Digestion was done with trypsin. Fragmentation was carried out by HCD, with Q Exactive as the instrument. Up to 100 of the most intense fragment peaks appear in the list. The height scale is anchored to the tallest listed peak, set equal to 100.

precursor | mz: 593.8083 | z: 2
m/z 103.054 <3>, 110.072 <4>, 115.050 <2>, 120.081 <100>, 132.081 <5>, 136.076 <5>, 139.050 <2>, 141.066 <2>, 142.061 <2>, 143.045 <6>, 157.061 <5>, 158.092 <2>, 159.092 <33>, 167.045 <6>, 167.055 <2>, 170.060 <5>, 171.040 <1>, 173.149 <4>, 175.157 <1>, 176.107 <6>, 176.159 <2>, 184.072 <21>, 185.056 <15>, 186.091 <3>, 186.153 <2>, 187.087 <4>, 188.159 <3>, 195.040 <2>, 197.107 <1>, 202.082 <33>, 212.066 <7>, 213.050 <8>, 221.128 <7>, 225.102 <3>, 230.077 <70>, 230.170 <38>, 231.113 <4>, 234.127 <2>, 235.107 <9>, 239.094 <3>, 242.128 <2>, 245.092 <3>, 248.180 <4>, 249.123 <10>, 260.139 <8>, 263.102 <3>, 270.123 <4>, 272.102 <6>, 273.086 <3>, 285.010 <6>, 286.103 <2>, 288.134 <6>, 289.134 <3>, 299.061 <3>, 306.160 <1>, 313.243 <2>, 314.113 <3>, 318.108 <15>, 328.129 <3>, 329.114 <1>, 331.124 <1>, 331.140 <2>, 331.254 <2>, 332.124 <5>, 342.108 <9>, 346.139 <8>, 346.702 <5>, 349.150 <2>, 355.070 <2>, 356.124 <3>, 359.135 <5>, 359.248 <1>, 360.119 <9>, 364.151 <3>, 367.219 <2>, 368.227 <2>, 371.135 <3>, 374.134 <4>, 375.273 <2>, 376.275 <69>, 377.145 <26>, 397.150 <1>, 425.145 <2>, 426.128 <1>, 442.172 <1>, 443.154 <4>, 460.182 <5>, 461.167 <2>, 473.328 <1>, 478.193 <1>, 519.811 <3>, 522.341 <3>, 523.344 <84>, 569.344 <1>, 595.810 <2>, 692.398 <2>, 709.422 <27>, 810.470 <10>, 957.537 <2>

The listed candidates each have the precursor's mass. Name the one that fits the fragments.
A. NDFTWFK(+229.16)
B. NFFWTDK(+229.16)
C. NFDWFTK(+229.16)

NDFTWFK(+229.16) (A). Matched b and y ions stand at 8 for A, 1 for B and 3 for C.

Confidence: 0.98
Fragment annotation: 120.08 = immonium F | 159.09 = immonium W | 202.08 = a2 | 212.07 = b2-H2O | 213.05 = b2-NH3 | 221.13 = internal FT-CO | 230.08 = b2 | 230.17 = intact tag | 231.11 = internal FT-H2O | 235.11 = internal DF-CO | 249.12 = internal FT | 260.14 = internal TW-CO | 263.10 = internal DF | 270.12 = internal TW-H2O | 288.13 = internal TW | 346.14 = internal DFT-H2O | 349.15 = a3 | 359.14 = b3-H2O | 359.25 = y1-NH3 | 360.12 = b3-NH3 | 364.15 = internal DFT | 376.28 = y1 | 377.15 = b3 | 460.18 = b4-H2O | 461.17 = b4-NH3 | 478.19 = b4 | 523.34 = y2 | 692.40 = y3-NH3 | 709.42 = y3 | 810.47 = y4 | 957.54 = y5